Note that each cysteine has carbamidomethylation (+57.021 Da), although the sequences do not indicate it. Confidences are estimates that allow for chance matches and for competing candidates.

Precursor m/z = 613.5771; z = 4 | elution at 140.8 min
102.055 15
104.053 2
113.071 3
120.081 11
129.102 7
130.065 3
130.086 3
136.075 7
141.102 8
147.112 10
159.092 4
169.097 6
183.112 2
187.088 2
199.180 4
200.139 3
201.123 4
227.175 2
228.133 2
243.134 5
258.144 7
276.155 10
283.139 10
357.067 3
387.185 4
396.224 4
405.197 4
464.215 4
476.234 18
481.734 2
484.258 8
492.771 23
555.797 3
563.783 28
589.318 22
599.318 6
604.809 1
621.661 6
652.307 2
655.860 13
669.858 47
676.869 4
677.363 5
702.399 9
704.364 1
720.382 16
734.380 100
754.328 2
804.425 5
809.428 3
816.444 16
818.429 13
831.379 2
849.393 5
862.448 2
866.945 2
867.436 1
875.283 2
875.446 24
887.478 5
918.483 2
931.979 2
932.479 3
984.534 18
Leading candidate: DLEQRRAAGEVLEPANLLAEEK
Probability: 99%
Modified residues: none
Molecular formula: C104H175N31O37
Theoretical neutral mass: 2450.2765 Da
Precursor error: +1.1 ppm
Intensity explained: 79%
Bond coverage: 11 of 21
Protein: V-type proton ATPase subunit D (ATP6V1D, Q9Y5K8)
Location: 219-240
Species: Homo sapiens
Neutral mass: 2450.279 Da
Ion assignments: 147.112 -> y1 | 276.155 -> y2 | 405.197 -> y3 | 476.234 -> y4 | 589.318 -> y5 | 702.399 -> y6 | 816.444 -> y7 | 887.478 -> y8 | 984.534 -> y9 | 492.771 -> y9^2 | 563.783 -> b10^2 | 669.858 -> b12^2 | 734.380 -> b13^2 | 818.429 -> b15^2 | 875.446 -> b16^2 | 931.979 -> b17^2 | 621.661 -> b17^3 | 129.102 -> y1-H2O | 130.086 -> y1-NH3 | 258.144 -> y2-H2O | 387.185 -> y3-H2O | 484.258 -> y9-NH3^2 | 604.809 -> b11-NH3^2 | 201.123 -> a2 | 141.102 -> internal PA-CO | 169.097 -> internal PA | 199.180 -> internal LL-CO | 200.139 -> internal NL-CO | 227.175 -> internal LL | 228.133 -> internal NL | 243.134 -> internal LE | 283.139 -> internal PAN | 396.224 -> internal PANL | 102.055 -> imm E | 932.479 -> b17^2 M+1

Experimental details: The biological material was derived from Homo sapiens. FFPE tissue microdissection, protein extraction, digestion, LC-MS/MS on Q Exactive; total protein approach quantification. Experimental condition: material: colorectal tissue, microdissected cells (FFPE); clinical group: normal mucosa. enzyme=trypsin. The fragments were produced by HCD.